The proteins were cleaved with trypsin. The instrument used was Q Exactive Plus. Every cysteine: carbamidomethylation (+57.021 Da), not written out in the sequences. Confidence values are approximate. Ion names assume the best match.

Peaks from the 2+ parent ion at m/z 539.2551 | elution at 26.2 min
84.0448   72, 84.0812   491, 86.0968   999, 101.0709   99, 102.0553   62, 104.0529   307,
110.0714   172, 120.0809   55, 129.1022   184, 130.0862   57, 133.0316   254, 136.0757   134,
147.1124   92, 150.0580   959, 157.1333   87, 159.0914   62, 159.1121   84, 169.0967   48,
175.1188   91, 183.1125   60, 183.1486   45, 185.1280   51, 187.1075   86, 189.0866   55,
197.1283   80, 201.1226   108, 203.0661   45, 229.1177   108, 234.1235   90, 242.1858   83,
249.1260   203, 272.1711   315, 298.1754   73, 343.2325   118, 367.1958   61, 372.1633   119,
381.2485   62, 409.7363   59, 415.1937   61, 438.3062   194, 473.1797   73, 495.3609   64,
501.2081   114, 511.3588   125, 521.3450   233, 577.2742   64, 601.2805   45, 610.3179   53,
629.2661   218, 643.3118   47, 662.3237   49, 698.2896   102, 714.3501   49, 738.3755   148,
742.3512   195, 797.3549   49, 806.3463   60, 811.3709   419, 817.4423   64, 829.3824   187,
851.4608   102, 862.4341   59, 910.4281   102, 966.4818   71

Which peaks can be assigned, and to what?
y1 +M = 150.0580, y2 +V = 249.1260, b3 +AYH = 372.1633, b4 +E = 501.2081, b5 +Q = 629.2661, b6 +L = 742.3512, b7 +S = 829.3824, b7²⁺ = 415.1937, b7-H2O = 811.3709, a6 = 714.3501, int(SV-CO) = 159.1121, int(SV-H2O) = 169.0967, int(LS-H2O) = 183.1125, int(SV) = 187.1075, int(LS) = 201.1226, immonium E-H2O = 84.0448, immonium L/I = 86.0968, immonium Q = 101.0709, immonium E = 102.0553, immonium M = 104.0529, immonium H = 110.0714, immonium Y = 136.0757

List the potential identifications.
  AYHEQLSVM (99%)

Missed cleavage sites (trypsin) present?
None were missed.

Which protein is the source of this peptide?
Tubulin alpha chain (NEZAVI_LOCUS4969, A0A9P0H216), residues 281 to 289.

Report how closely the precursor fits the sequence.
Taking 539.2553 as the calculated m/z, the error equals -0.4 ppm.